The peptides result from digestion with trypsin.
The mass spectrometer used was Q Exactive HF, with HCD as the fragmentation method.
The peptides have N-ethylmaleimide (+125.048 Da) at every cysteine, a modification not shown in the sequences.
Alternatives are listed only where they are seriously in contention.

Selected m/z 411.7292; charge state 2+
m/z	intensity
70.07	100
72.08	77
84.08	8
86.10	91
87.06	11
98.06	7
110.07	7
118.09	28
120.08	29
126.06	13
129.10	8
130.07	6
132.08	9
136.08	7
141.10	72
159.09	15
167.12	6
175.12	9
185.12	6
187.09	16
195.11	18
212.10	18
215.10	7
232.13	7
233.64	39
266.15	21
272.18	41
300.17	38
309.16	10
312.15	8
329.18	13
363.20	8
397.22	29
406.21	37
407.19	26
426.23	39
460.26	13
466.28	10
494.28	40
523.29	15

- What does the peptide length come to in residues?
  The peptide is 7 residues long.

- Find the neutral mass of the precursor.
  821.444 Da, the result of (m/z minus 1.00728) times 2.

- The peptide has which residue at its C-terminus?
  That is valine (V).

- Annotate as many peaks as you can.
  118.09 y1; 232.13 y2; 329.18 y3; 426.23 y4; 523.29 y5; 300.17 b2; 397.22 b3; 494.28 b4; 215.10 y2-17; 312.15 y3-17; 272.18 a2; 466.28 a4; 167.12 internal-PP-28; 195.11 internal-PP; 212.10 internal-PN; 309.16 internal-PPN; 406.21 internal-PPPN; 70.07 imm. P; 72.08 imm. V; 86.10 imm. L/I; 87.06 imm. N; 159.09 imm. W

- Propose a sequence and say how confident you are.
  IWPPPNV
ID confidence: 95%
Not ruled out: none

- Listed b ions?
  b2, b3 and b4.

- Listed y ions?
  y1, y2, y3, y4 and y5.